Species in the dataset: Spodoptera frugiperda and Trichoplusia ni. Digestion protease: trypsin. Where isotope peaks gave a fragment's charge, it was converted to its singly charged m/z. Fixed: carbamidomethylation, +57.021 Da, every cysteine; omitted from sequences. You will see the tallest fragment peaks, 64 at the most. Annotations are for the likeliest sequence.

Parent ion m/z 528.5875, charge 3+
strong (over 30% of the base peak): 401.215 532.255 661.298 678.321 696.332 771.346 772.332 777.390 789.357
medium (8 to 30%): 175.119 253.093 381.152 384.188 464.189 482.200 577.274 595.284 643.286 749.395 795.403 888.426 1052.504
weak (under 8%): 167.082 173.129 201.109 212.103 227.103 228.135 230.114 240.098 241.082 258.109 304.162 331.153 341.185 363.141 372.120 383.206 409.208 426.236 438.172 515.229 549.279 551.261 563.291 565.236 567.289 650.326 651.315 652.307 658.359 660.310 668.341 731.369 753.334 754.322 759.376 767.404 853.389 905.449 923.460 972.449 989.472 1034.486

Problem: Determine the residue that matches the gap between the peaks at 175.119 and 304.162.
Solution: Gap of 129.043 observed, consistent with residue mass 129.043 for glutamate (E).

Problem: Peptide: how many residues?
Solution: Residues: 13.

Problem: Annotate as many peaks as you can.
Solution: y5 at 661.30; b6-H2O at 678.32; y6 at 789.36; y3 at 401.22; y4 at 532.26; b6 at 696.33; y6-NH3 at 772.33; b7-H2O at 777.39; y6-H2O at 771.35; b4 at 482.20; b5 at 595.28; b5-H2O at 577.27; b3 at 381.15; b2 at 253.09; y1 at 175.12; y3-NH3 at 384.19; y7 at 888.43; b4-H2O at 464.19; b9 at 1052.50; b7 at 795.40; y5-H2O at 643.29; y3++ at 201.11; b8 at 923.46; internal-QE at 258.11; a5 at 567.29; internal-VQ at 228.14; y8 at 989.47; y2 at 304.16; y4-NH3 at 515.23; b8-H2O at 905.45; internal-QT at 230.11; internal-QE-H2O at 240.10; internal-PE at 227.10; b9-H2O at 1034.49; y8-NH3 at 972.45; b3-H2O at 363.14; a6 at 668.34; y3-H2O at 383.21; y5++ at 331.15; a7 at 767.40; internal-QT-H2O at 212.10

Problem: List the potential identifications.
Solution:
1. DHQTLTVQEMPER	confident

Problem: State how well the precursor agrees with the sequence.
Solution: Theory gives m/z 528.5876; the error is then -0.2 ppm.

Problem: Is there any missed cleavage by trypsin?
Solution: Zero missed sites.